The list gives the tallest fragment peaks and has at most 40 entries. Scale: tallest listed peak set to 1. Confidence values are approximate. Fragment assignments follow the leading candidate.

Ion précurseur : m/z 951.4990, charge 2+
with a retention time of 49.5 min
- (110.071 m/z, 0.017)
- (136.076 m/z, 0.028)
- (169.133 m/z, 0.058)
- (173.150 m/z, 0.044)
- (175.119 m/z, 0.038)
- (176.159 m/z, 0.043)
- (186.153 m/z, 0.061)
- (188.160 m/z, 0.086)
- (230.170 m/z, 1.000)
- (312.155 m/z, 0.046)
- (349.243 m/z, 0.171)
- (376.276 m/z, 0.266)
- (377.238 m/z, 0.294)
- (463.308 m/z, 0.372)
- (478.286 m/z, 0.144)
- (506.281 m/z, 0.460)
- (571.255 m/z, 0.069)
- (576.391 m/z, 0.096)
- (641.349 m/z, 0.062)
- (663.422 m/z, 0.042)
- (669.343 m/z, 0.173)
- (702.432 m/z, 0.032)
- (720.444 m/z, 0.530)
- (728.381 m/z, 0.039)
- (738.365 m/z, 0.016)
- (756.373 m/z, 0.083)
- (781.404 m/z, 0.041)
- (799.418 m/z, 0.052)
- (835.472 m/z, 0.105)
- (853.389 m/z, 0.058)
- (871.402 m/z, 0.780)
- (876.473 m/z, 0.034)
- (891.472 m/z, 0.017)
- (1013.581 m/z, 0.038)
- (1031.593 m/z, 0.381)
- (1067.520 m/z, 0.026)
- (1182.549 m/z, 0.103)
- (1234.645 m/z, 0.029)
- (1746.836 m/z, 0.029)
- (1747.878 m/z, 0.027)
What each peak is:
376.276 → y1 +K(+229.16)
463.308 → y2 +S
576.391 → y3 +I
663.422 → y4 +S
720.444 → y5 +G
835.472 → y6 +D
1031.593 → y8 +PV
377.238 → b1 +(+229.16)-F
506.281 → b2 +E
669.343 → b3 +Y
756.373 → b4 +S
871.402 → b5 +D
1067.520 → b7 +PV
1182.549 → b8 +D
702.432 → y5-H2O
1013.581 → y8-H2O
738.365 → b4-H2O
853.389 → b5-H2O
349.243 → a1
478.286 → a2
641.349 → a3
728.381 → a4
312.155 → internal DPV
136.076 → imm(Y)
230.170 → tag ion
Peptide matches:
- (+229.16)-FEYSDPVDGSISK(+229.16)	secure, 99%
Mods: a TMT 6/10/11-plex tag on the N-terminus and a TMT 6/10/11-plex tag on K13 | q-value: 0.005 | Protein's organism: Mus musculus | Precursor neutral mass: 1900.983 Da

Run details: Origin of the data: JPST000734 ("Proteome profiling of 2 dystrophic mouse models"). Organism of origin: Mus musculus. Conditions of this sample: strain: C57BL/6 background; material: tibialis anterior muscle; health: mixed: healthy and Duchenne muscular dystrophy models; time: 16 weeks of age; multiplexed genotypes: wild type, mdx, mdx52 (3 mice each); fraction: IEF fraction 13. Proteins were subjected to digestion with trypsin. Acquisition details: instrument Q Exactive, fragmentation HCD.